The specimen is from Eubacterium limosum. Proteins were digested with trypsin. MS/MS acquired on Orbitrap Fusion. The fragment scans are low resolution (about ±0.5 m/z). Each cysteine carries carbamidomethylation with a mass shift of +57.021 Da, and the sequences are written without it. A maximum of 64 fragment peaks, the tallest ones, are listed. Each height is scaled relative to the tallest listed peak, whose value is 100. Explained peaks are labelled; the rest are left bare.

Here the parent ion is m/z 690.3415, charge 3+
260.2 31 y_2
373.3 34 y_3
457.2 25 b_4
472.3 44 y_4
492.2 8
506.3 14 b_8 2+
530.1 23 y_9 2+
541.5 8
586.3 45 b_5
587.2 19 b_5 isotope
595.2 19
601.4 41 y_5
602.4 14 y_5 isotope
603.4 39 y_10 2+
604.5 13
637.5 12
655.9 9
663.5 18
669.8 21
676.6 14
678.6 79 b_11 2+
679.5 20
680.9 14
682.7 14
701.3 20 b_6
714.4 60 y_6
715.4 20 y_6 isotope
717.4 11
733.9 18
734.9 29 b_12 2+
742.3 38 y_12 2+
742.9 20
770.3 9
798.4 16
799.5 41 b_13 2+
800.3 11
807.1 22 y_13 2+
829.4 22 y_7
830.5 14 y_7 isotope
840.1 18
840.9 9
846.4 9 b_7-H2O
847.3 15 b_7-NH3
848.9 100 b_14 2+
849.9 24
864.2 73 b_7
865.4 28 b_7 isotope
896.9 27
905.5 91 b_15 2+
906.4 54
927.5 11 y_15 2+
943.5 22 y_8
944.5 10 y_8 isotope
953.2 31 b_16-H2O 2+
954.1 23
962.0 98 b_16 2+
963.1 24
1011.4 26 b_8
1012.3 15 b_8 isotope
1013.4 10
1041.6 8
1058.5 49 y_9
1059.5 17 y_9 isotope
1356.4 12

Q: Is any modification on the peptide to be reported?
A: Modifications to report: none.

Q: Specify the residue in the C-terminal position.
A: Lysine, i.e. K.

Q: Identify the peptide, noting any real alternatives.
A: TNQIEDYFDNDLEVLLK (confidence 0.99)

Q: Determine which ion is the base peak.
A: mz=848.9; ion=b_14 2+; description=the first 14 residues (TNQIEDYFDNDLEV), charge 2+

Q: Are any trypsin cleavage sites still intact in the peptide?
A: None present.